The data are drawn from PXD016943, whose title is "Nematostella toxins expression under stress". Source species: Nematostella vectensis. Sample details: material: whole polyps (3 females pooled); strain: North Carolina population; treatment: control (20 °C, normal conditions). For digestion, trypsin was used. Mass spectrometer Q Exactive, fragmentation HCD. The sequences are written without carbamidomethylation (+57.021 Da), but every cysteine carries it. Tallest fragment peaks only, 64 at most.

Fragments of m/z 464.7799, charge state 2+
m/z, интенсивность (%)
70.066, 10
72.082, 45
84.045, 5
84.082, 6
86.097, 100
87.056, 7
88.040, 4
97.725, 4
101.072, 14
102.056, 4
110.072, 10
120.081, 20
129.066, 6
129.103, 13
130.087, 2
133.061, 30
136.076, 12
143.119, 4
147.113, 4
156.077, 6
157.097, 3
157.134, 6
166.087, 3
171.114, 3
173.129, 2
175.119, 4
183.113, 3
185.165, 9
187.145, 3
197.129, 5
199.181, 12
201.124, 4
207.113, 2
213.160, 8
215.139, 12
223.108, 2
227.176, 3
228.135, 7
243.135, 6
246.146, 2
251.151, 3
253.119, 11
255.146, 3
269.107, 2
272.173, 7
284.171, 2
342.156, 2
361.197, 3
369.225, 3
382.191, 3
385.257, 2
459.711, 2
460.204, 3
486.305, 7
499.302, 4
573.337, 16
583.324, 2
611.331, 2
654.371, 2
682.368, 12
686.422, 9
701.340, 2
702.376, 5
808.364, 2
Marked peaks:
86.097,Imm-L/I
573.337,y5
215.139,a2
70.066,Imm-P
686.422,y6
486.305,y4
272.173,y2
243.135,b2
84.045,Imm-E-H2O
102.056,a1
175.119,y1
255.146,y2-NH3
385.257,y3
Leading candidate: ELLSTIPR
Reliability: secure, 99%
Theoretical neutral mass: 927.5389 Da | Intensity explained: 36% | Bond coverage: 6 of 7 | Protein's organism: Nematostella vectensis | Neutral mass: 927.545 Da | Order taken from the database: E1-L2